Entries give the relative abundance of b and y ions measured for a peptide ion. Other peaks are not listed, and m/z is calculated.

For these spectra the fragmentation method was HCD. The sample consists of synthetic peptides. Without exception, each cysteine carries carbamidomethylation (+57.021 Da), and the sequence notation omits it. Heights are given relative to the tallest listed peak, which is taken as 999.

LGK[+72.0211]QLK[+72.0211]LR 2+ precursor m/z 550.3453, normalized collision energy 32
171.113	141	b2
175.119	469	y1
288.203	999	y2
371.229	425	b3
406.747	4	b6^2+
465.293	281	y6^2+
488.319	370	y3
493.803	78	y7^2+
499.287	98	b4
601.403	515	y4
612.372	33	b5
729.462	859	y5
812.488	23	b6
925.572	9	b7
929.578	105	y6
986.599	473	y7

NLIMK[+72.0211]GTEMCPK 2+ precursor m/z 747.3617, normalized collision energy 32
147.113	124	y1
228.134	999	b2
244.166	326	y2
341.218	659	b3
472.259	74	b4
511.736	19	y8^2+
633.798	7	y10^2+
664.279	5	y5
765.327	2	y6
822.348	113	y7
830.444	3	b7
1153.505	6	y9

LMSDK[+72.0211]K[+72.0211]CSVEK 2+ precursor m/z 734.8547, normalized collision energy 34
147.113	698	y1
245.132	999	b2
276.155	843	y2
332.164	173	b3
375.224	284	y3
462.256	926	y4

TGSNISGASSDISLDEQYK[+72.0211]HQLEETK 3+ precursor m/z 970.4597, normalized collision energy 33
147.113	617	y1
159.076	399	b2
246.108	177	b3
248.160	471	y2
360.151	885	b4
377.203	249	y3
473.235	623	b5
506.246	217	y4
560.267	122	b6
619.330	260	y5
747.388	358	y6
884.447	999	y7
910.439	367	y14^2+
966.981	301	y15^2+
977.417	140	b11
1013.466	107	b19^2+
1068.011	134	y17^2+
1084.563	490	y8
1111.527	415	y18^2+
1147.045	182	y19^2+
1219.072	606	y21^2+
1247.627	595	y9
1375.685	125	y10
1404.662	125	y25^2+
1504.728	290	y11
1619.755	411	y12
1732.839	162	y13
1819.871	416	y14

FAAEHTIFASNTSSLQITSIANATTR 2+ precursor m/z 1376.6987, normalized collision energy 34
175.119	378	y1
219.113	128	b2
276.167	113	y2
448.251	128	y4
556.251	630	b5
562.294	234	y5
633.331	460	y6
657.299	999	b6
770.383	454	b7
833.448	275	y8
917.452	402	b8
934.495	559	y9
988.489	162	b9
1047.579	447	y10
1175.638	333	y11
1288.722	161	y12
1375.754	200	y13
1462.786	360	y14
1563.834	248	y15
1677.877	292	y16
1764.909	477	y17
1835.946	476	y18
1983.014	360	y19

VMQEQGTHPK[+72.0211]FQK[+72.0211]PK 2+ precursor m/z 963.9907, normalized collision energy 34
147.113	124	y1
231.116	116	b2
244.166	999	y2
359.175	219	b3
444.282	299	y3
488.217	112	b4
508.792	40	y7^2+
572.340	83	y4
577.322	36	y8^2+
616.276	30	b5
656.356	39	y10^2+
719.409	150	y5
774.345	41	b7
784.907	37	y12^2+
848.936	63	y13^2+
911.404	259	b8
914.457	86	y14^2+
919.525	76	y6
1016.578	968	y7
1153.636	174	y8
1208.573	99	b10
1254.684	64	y9
1311.706	243	y10
1355.641	89	b11
1439.764	21	y11
1483.700	167	b12
1568.807	80	y12
1683.816	128	b13
1696.865	25	y13

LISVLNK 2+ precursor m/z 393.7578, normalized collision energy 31
147.113	127	y1
227.175	182	b2
261.156	279	y2
314.207	17	b3
337.216	12	y6^2+
374.240	226	y3
473.308	61	y4
526.360	3	b5
560.340	999	y5
640.403	2	b6
673.424	160	y6

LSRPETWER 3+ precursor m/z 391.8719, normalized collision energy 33
175.119	532	y1
179.116	7	b3^2+
201.123	117	b2
292.164	13	b5^2+
304.162	129	y2
357.224	44	b3
409.196	83	y6^2+
487.246	60	y7^2+
490.241	134	y3
530.762	999	y8^2+
583.320	76	b5
591.289	183	y4
684.367	21	b6
720.331	74	y5
817.384	542	y6

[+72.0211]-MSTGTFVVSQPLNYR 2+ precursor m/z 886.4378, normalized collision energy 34
175.119	215	y1
204.069	179	b1
291.101	143	b2
338.182	152	y2
392.149	94	b3
449.170	118	b4
452.225	94	y3
550.218	193	b5
565.309	22	y4
662.356	934	y11^2+
662.362	934	y5
697.286	54	b6
790.421	258	y6
796.355	21	b7
877.453	942	y7
976.521	999	y8
1075.589	639	y9
1222.658	344	y10
1323.706	117	y11
1380.727	120	y12
1481.775	30	y13

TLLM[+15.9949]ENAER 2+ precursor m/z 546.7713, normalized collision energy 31
175.119	933	y1
215.139	999	b2
304.162	121	y2
328.223	163	b3
375.199	367	y3
439.705	336	y7^2+
475.258	10	b4
489.242	223	y4
496.247	131	y8^2+
618.284	739	y5
765.320	521	y6
878.404	611	y7
918.424	10	b8
991.488	123	y8